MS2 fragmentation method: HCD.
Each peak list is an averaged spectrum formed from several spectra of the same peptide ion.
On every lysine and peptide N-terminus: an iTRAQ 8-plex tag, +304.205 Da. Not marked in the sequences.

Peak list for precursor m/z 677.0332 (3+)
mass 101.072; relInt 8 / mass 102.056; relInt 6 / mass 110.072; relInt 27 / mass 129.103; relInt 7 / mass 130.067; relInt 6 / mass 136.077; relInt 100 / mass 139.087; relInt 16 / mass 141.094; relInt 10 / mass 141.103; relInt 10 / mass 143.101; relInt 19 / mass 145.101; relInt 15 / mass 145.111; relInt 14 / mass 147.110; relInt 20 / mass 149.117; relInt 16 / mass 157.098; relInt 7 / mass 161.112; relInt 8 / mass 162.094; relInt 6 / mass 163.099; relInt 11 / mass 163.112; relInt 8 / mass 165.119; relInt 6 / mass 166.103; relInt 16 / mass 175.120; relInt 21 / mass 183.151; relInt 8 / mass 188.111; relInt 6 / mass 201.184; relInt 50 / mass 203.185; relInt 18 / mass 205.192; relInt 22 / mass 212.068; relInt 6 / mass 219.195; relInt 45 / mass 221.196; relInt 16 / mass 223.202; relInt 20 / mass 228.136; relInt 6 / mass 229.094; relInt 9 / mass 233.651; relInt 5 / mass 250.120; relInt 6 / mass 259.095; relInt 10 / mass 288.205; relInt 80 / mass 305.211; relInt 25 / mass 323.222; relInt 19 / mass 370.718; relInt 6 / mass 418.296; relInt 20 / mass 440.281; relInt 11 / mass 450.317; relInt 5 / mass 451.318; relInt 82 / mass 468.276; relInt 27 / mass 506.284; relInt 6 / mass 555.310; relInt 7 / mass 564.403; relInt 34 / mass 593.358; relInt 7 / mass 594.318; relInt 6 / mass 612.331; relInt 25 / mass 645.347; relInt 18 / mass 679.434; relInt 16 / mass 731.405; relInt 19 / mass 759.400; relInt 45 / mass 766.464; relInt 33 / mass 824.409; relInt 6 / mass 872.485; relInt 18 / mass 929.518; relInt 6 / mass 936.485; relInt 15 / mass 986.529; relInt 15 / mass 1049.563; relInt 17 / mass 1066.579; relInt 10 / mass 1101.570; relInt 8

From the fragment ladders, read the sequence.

Precursor (3+) at m/z 677.0332: neutral mass 2028.078 Da.

The y series is read from the C-terminus and starts from water plus a proton (19.018):
y1 451.318: +432.300 = K(+304.21)
y2 564.403: +113.085 = L/I
y3 679.434: +115.031 = D
y4 766.464: +87.030 = S
y5 929.518: +163.054 = Y
End of the y ladder to MH+: 1099.57 = residues left unassigned

Reading from the N-terminal end, the b series starts at a proton (1.007):
b1 468.276: +467.269 = Y with the terminal +304.21
b2 555.310: +87.034 = S
b3 612.331: +57.021 = G
b4 759.400: +147.069 = F
b5 872.485: +113.085 = L/I
b6 986.529: +114.044 = N

The complement of y 929.518 lies 114.05 from b 986.529: N

So the match is YSGFLNNYSDLK, and its mass works out to 2028.078 Da. Note that the steps do not separate L from I.

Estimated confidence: 99%
What each peak is:
y1: 451.318
y2: 564.403
y3: 679.434
y4: 766.464
y5: 929.518
b1: 468.276
b2: 555.310
b3: 612.331
b4: 759.400
b5: 872.485
b6: 986.529
b3-H2O: 594.318
a1: 440.281
a4: 731.405
imm Y: 136.077
whole tag: 305.211